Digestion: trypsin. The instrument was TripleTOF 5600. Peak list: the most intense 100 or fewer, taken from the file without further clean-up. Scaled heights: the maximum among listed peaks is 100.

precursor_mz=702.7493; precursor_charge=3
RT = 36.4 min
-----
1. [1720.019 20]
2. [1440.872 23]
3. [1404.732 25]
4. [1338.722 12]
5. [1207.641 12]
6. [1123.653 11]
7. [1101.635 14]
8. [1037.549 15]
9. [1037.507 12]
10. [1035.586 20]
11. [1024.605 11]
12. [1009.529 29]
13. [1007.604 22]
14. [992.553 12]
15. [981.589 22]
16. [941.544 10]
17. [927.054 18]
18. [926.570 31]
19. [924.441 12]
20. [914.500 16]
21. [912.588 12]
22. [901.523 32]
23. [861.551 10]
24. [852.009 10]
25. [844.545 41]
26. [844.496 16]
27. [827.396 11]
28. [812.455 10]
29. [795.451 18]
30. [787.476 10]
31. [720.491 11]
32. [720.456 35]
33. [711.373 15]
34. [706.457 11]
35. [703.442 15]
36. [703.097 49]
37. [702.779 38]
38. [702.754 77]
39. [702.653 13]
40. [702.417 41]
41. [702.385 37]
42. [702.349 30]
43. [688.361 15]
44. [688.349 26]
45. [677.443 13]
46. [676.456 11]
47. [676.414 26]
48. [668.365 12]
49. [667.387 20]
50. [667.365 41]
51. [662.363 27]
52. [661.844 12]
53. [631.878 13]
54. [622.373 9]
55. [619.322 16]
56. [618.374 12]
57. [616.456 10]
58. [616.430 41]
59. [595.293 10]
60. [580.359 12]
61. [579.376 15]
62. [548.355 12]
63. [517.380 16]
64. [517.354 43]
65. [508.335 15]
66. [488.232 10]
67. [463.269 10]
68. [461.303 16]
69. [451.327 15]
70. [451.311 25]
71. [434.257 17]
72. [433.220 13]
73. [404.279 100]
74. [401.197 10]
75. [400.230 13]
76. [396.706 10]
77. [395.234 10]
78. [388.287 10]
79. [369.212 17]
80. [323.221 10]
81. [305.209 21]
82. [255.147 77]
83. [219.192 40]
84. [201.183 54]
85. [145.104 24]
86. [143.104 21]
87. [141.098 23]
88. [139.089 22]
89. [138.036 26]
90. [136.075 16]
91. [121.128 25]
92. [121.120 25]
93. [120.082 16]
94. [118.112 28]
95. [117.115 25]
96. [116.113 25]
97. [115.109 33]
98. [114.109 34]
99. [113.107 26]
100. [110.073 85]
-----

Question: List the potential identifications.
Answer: [iTRAQ8plex]-VIVIDYK[iTRAQ8plex]PTTLHV 99%

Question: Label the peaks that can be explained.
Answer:
255.147 y2
667.387 y6
631.878 y8^2
795.451 y11^2
852.009 y12^2
404.279 b1
616.430 b3
844.545 b5
1007.604 b6
720.456 b7^2
926.570 b11^2
110.073 imm(H)
136.075 imm(Y)
113.107 tag reporter
114.109 tag reporter
115.109 tag reporter
116.113 tag reporter
117.115 tag reporter
118.112 tag reporter
121.120 tag reporter

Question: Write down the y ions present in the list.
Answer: y2, y6, y8, y11 and y12.

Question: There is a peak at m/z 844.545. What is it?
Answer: m/z 844.545 represents b5, namely the first 5 residues (VIVID), charge 1+.